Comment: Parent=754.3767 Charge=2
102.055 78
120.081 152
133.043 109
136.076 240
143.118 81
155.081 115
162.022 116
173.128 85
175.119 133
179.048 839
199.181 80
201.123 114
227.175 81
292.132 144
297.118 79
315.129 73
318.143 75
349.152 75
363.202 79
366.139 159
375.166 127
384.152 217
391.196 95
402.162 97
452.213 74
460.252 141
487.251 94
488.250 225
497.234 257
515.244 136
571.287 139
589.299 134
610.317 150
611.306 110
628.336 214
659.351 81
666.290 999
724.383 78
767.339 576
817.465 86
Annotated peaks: y1 +C[Carbamidomethyl] = 179.05 | y2 +L = 292.13 | y3 +G = 349.15 | y6 +PGY = 666.29 | y7 +T = 767.34 | b3 +EAN = 315.13 | b4 +S = 402.16 | b5 +I = 515.24 | b6 +I = 628.34 | b3-H2O = 297.12 | b4-H2O = 384.15 | b5-H2O = 497.23 | b6-H2O = 610.32 | b6-NH3 = 611.31 | b7-NH3 = 724.38 | a1 = 102.06 | a5 = 487.25 | internal PG = 155.08 | internal SI-CO = 173.13 | internal II-CO = 199.18 | internal SI = 201.12 | internal II = 227.18 | internal PGY = 318.14 | internal PGYG = 375.17 | internal GYGL = 391.20 | internal PGYGL = 488.25 | Imm-C(cam) = 133.04 | Imm-Y = 136.08
Leading candidate: EANSIIITPGYGLC[Carbamidomethyl]
How sure: 99%
Modified residues: carbamidomethylation on C14 | Chemical formula: C66H106N16O22S | Calculated mass: 1506.7388 Da | Bond coverage: 9 of 13 | From protein: NAD(P) transhydrogenase, mitochondrial (NNT, Q13423) | Species: Homo sapiens | Neutral mass: 1506.739 Da

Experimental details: In terms of species, the sample is from Homo sapiens. Recorded for this sample: material: colorectal tissue, microdissected cells (FFPE); clinical group: adenoma. Tandem mass spectra were obtained by HCD.